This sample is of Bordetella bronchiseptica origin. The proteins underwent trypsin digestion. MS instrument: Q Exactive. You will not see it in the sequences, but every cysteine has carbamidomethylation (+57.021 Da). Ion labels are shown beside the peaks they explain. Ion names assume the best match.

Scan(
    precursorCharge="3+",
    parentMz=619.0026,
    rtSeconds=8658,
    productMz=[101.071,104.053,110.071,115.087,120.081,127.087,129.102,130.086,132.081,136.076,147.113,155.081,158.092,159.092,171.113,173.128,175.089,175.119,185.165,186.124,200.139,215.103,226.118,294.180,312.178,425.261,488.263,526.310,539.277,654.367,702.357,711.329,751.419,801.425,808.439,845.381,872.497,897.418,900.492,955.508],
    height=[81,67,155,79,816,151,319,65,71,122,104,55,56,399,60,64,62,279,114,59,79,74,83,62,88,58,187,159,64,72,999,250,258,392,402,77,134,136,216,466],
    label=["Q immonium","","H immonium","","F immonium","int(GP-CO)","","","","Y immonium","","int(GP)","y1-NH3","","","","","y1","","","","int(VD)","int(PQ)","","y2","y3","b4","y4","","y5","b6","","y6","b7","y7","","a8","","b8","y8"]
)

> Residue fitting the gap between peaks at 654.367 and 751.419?
Observed difference: 97.052. Matching residue: proline (P). Residue mass: 97.053.

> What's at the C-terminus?
R (arginine).

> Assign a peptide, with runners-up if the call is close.
RAPYVDVVFGPQTLHR
Certainty: 0.99

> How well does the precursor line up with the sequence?
Calculated m/z 619.0040 implies an error of -2.2 ppm.

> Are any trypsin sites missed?
1 (after R1).

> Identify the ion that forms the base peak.
The ion observed at m/z 702.357 is b6. It represents the first 6 residues (RAPYVD), charge 1+.

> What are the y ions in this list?
y1, y2, y3, y4, y5, y6, y7 and y8.